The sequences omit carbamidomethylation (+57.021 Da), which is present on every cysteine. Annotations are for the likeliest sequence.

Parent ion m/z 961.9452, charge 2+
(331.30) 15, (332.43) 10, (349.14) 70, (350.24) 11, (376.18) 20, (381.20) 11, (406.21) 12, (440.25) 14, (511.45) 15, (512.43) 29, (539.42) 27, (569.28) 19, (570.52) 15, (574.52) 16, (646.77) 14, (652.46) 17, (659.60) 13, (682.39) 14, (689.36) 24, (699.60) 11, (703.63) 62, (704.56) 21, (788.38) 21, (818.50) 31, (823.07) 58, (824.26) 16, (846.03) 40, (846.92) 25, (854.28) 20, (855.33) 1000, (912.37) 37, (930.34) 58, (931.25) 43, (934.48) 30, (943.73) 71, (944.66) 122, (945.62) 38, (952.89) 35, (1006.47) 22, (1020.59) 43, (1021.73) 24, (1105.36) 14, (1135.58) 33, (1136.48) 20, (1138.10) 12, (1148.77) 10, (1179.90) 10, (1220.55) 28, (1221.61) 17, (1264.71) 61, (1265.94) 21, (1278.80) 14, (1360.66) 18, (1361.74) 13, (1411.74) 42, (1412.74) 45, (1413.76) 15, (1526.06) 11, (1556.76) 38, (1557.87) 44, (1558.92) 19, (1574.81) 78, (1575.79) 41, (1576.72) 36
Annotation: 512.43: b5 | 703.63: y7 | 704.56: y7+i | 788.38: b7 | 818.50: y8 | 846.03: y16-18^2 | 855.33: y16^2 | 1020.59: y10 | 1021.73: y10+i | 1135.58: y11 | 1136.48: y11+i | 1220.55: b11 | 1221.61: b11+i | 1264.71: y12 | 1411.74: y13 | 1412.74: y13+i | 1556.76: b15-18 | 1574.81: b15 | 1575.79: b15+i
Hits:
* VDPSLM(ox)EDSDDGPSLPTK(+4) (0.99)
Modifications: oxidation on M6 and a SILAC label on K18
Matched intensity: 59%
Bonds covered: 8 of 17
From protein: Protein RER1 (RER1, O15258)
Organism: Homo sapiens
Neutral mass: 1921.876 Da

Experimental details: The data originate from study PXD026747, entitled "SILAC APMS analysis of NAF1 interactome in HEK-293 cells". Sample: Homo sapiens. The sample: strain: Flp-In T-REx 293; material: cells; time: 3 h induction. Protein digestion was performed with trypsin. The peptides were measured on LTQ Orbitrap Elite. Expect fragment mass errors of up to 0.5 m/z.